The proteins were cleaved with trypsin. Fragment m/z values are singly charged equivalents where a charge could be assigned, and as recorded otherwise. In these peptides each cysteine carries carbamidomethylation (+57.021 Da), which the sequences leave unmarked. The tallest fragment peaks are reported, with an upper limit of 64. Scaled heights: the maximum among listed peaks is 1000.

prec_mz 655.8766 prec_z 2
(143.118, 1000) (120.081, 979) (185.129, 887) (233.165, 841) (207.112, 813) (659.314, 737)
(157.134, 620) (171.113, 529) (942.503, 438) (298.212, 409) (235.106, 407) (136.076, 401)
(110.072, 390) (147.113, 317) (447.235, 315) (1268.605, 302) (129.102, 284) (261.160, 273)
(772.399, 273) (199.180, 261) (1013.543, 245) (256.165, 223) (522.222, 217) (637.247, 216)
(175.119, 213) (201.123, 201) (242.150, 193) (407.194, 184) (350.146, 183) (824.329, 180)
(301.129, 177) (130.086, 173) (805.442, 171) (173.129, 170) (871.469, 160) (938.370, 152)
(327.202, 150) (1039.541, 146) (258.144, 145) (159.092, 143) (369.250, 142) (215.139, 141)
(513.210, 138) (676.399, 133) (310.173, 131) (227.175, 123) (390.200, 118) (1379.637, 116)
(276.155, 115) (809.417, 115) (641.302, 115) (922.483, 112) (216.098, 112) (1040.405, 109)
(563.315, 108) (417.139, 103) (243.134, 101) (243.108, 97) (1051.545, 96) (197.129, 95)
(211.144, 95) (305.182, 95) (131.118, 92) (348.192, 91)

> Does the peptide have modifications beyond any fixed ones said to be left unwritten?
No reportable modification.

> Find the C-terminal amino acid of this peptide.
That is lysine (K).

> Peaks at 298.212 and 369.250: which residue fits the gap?
The gap is 71.038, which matches alanine (A), residue mass 71.037.

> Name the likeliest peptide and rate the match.
ALLAAVLPDHYK - 99%

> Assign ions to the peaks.
immonium H (110.072), y1-H2O (129.102), y1-NH3 (130.086), immonium Y (136.076), y1 (147.113), a2 (157.134), b2 (185.129), int AAV (242.150), int LAA (256.165), b3 (298.212), y2 (310.173), int PDH (350.146), b4 (369.250), y3 (447.235), int PDHY (513.210), y5-H2O (641.302), y5 (659.314), y6 (772.399), y7 (871.469), y8 (942.503), y9 (1013.543)

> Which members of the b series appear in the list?
b2, b3 and b4.

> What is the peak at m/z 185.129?
m/z 185.129, ion b2, the first 2 residues (AL), charge 1+.

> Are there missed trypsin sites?
Count: 0.